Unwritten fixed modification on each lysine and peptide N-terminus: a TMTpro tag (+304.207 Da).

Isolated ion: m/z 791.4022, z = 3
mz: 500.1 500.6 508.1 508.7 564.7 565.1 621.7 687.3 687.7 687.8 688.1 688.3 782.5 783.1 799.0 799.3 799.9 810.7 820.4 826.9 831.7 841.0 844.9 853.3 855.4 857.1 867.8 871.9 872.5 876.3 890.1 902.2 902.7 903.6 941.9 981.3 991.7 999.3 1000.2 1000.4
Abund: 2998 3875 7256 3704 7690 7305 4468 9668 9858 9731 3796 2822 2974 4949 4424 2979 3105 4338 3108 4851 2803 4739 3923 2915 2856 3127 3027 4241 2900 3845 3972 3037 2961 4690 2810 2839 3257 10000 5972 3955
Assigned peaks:
687.7,b9++
621.7,b8++
500.6,y8++
902.7,y7+ or b5+
Best hit: SAFYEILNMPNLNEEQR (weak, 60%)
Observed mass: 2371.185 Da

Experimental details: The sample was taken from Homo sapiens. Sample conditions: material: pluripotent stem cell chromatin; extract: anti-PCGF3+5 chromatin immunoprecipitation (RIME). Proteins were subjected to digestion with trypsin. These are CID spectra acquired on Orbitrap Fusion Lumos. MS2 resolution: low (0.5 m/z tolerance).